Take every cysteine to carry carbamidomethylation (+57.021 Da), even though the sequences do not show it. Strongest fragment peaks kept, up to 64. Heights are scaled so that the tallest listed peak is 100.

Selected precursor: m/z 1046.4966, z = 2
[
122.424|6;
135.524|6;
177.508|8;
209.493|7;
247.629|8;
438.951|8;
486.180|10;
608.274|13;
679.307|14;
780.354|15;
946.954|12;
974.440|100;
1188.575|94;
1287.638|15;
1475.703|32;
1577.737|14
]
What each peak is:
* 608.27 = y5
* 679.31 = y6
* 780.35 = y7
* 974.44 = y9
* 1188.58 = y11
* 1287.64 = y12
* 1475.70 = y14
Sequence: LSEGETSTVTIGHTAMSQDK [90%]
Modified residues: none | Elemental formula: C85H142N24O35S | Calculated mass: 2090.9790 Da | Precursor error: -0.2 ppm | Intensity explained: 78% | Protein: Ribosomal L1 domain-containing protein CG13096 (LOC113492171, A0A7E5VAL6) | Location: 262-281 | Organism: Trichoplusia ni | Observed mass: 2090.979 Da | Residues the ladder does not order: L1-T6, S7-T8, T10-I11, G12-H13, M16-K20

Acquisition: Species in the dataset: Spodoptera frugiperda and Trichoplusia ni. Recorded for this sample: strain: High Five; material: cells; extract: tryptic peptides, high pH reversed-phase prefractionated; method: MaxQuant Andromeda peak list, HCD FTMS. enzyme=trypsin. Charge deconvolution was applied to those fragments whose charge was readable.